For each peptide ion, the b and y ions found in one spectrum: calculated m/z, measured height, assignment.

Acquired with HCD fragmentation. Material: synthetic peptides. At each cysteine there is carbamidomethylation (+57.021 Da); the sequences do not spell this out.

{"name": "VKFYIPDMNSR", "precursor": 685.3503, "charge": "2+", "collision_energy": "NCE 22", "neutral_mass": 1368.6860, "peakList": [[228.171, 320, "b2"], [375.239, 130, "b3"], [507.234, 60, "y4"], [538.302, 80, "b4"], [571.769, 30, "y9^2"], [622.261, 10, "y5"], [635.816, 140, "y10^2"], [651.386, 450, "b5"], [719.314, 999, "y6"], [832.398, 180, "y7"], [863.466, 20, "b7"], [995.461, 270, "y8"], [1142.530, 629, "y9"]]}

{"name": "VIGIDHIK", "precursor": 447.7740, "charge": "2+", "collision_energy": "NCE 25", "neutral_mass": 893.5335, "peakList": [[147.113, 10, "y1"], [213.160, 190, "b2"], [270.181, 20, "b3"], [341.698, 20, "y6^2"], [397.256, 30, "y3"], [398.240, 120, "y7^2"], [512.283, 50, "y4"], [625.367, 30, "y5"], [682.388, 999, "y6"], [795.472, 110, "y7"]]}

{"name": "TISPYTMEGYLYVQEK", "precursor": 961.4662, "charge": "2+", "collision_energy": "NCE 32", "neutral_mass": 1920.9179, "peakList": [[215.139, 739, "b2"], [276.155, 320, "y2"], [302.171, 280, "b3"], [404.214, 430, "y3"], [503.282, 779, "y4"], [666.346, 619, "y5"], [779.430, 539, "y6"], [810.884, 310, "y13^2"], [942.493, 180, "y7"], [999.515, 999, "y8"], [1128.557, 879, "y9"], [1259.598, 809, "y10"], [1360.645, 749, "y11"], [1523.709, 330, "y12"], [1620.761, 460, "y13"]]}

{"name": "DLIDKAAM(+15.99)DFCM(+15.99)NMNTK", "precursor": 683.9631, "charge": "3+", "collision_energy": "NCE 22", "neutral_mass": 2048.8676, "peakList": [[229.118, 699, "b2"], [457.680, 400, "y7^2"], [495.234, 200, "b9^2"], [531.214, 200, "y8^2"], [607.287, 200, "y5"], [662.245, 200, "y10^2"], [727.398, 200, "b7"], [754.322, 300, "y6"], [854.844, 999, "y14^2"], [874.434, 200, "b8"], [914.353, 699, "y7"], [989.461, 300, "b9"]]}

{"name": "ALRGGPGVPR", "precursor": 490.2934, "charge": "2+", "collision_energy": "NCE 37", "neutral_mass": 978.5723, "peakList": [[175.119, 709, "y1"], [185.128, 160, "b2"], [272.172, 310, "y2"], [341.230, 180, "b3"], [398.233, 110, "y8^2"], [428.262, 70, "y4"], [454.775, 50, "y9^2"], [455.272, 60, "b5"], [525.314, 250, "y5"], [582.336, 220, "y6"], [609.347, 420, "b7"], [639.357, 999, "y7"], [708.415, 549, "b8"], [805.468, 50, "b9"]]}

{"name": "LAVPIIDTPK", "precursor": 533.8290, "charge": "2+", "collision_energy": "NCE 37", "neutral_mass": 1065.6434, "peakList": [[147.113, 40, "y1"], [185.128, 999, "b2"], [244.166, 300, "y2"], [284.197, 40, "b3"], [345.213, 210, "y3"], [392.234, 390, "y7^2"], [460.240, 120, "y4"], [573.324, 340, "y5"], [686.408, 160, "y6"], [783.461, 529, "y7"], [882.529, 40, "y8"], [953.567, 20, "y9"]]}

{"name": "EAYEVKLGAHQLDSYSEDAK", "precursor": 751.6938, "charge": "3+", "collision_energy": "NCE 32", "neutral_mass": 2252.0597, "peakList": [[147.113, 400, "y1"], [201.087, 420, "b2"], [218.150, 999, "y2"], [333.177, 240, "y3"], [364.150, 260, "b3"], [462.219, 70, "y4"], [493.193, 230, "b4"], [549.251, 240, "y5"], [549.783, 190, "b10^2"], [592.261, 110, "b5"], [613.812, 200, "b11^2"], [646.791, 200, "y11^2"], [710.821, 290, "y13^2"], [712.315, 150, "y6"], [727.867, 50, "b13^2"], [767.363, 440, "y14^2"], [771.383, 50, "b14^2"], [799.347, 450, "y7"], [831.410, 649, "y15^2"], [833.440, 50, "b7"], [880.944, 579, "y16^2"], [914.374, 619, "y8"], [945.466, 360, "y17^2"], [1018.466, 140, "b18^2"], [1026.997, 210, "y18^2"], [1027.458, 899, "y9"], [1062.516, 40, "y19^2"], [1098.558, 100, "b10"], [1155.516, 220, "y10"], [1292.575, 50, "y11"], [1420.634, 50, "y13"]]}

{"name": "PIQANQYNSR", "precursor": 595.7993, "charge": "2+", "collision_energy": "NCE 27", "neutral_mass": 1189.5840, "peakList": [[175.119, 20, "y1"], [211.144, 350, "b2"], [262.151, 50, "y2"], [339.203, 300, "b3"], [376.194, 90, "y3"], [410.240, 100, "b4"], [490.731, 180, "y8^2"], [524.283, 30, "b5"], [539.257, 170, "y4"], [547.273, 100, "y9^2"], [652.341, 30, "b6"], [667.316, 120, "y5"], [781.359, 320, "y6"], [815.405, 10, "b7"], [852.396, 569, "y7"], [980.454, 999, "y8"], [1093.538, 120, "y9"]]}

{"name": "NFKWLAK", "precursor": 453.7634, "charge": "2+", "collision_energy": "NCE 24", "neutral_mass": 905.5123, "peakList": [[147.113, 509, "y1"], [218.150, 340, "y2"], [262.119, 260, "b2"], [323.208, 90, "y5^2"], [331.234, 120, "y3"], [345.192, 20, "b5^2"], [390.214, 70, "b3"], [396.742, 539, "y6^2"], [517.313, 559, "y4"], [576.293, 110, "b4"], [645.408, 999, "y5"], [689.377, 240, "b5"], [760.414, 280, "b6"], [792.477, 290, "y6"]]}

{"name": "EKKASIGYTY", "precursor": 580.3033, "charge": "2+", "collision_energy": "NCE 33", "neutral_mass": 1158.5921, "peakList": [[182.081, 779, "y1"], [258.145, 70, "b2"], [283.129, 999, "y2"], [386.240, 30, "b3"], [446.192, 30, "y3"], [457.277, 90, "b4"], [489.766, 30, "b9^2"], [544.309, 40, "b5"], [657.393, 110, "b6"], [714.414, 110, "b7"], [877.478, 280, "b8"], [902.462, 100, "y8"], [978.525, 80, "b9"]]}